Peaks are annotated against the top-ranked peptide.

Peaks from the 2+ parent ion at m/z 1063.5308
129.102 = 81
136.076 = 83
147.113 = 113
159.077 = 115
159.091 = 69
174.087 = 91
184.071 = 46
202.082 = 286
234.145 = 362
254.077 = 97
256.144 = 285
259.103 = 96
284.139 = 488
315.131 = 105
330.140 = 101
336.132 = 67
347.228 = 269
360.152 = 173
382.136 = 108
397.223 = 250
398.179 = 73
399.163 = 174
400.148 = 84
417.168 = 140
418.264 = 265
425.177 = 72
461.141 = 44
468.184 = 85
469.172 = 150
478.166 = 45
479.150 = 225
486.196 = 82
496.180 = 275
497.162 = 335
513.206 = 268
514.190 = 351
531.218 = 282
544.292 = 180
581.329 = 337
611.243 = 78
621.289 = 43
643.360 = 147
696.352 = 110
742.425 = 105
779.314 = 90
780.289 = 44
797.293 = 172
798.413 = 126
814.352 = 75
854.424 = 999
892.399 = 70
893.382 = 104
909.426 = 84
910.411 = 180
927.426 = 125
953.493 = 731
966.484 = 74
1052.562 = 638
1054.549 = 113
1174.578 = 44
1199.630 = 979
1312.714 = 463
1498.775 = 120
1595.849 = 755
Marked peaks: 147.11 (y1 +K); 234.15 (y2 +S); 347.23 (y3 +L); 418.26 (y4 +A); 581.33 (y5 +Y); 696.35 (y6 +D); 854.42 (y8 +GT); 953.49 (y9 +V); 1052.56 (y10 +V); 1199.63 (y11 +F); 1312.71 (y12 +L); 1498.78 (y13 +W); 1595.85 (y14 +P); 798.41 (y14^2+); 202.08 (b2 +NS); 259.10 (b3 +G); 360.15 (b4 +T); 417.17 (b5 +G); 531.22 (b6 +N); 814.35 (b8 +PW); 927.43 (b9 +L); 129.10 (y1-H2O); 184.07 (b2-H2O); 399.16 (b5-H2O); 400.15 (b5-NH3); 513.21 (b6-H2O); 514.19 (b6-NH3); 611.24 (b7-NH3); 909.43 (b9-H2O); 910.41 (b9-NH3); 174.09 (a2); 159.08 (int GT); 256.14 (int PW-CO); 284.14 (int PW); 330.14 (int GTGN); 397.22 (int PWL); 398.18 (int NPW); 544.29 (int PWLF); 643.36 (int PWLFV); 742.43 (int PWLFVV); 136.08 (Imm-Y); 159.09 (Imm-W)
Peptide matches:
  NSGTGNPWLFVVGTDYALSK | confident, 99%
Modifications: none
Chemical formula: C97H144N24O30
Monoisotopic mass: 2125.0480 Da
Matched intensity: 82%
Bonds covered: 17 of 19
Precursor neutral mass: 2125.047 Da

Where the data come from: Proteolytic enzyme: trypsin. Instrument: Q Exactive HF (fragmentation by HCD).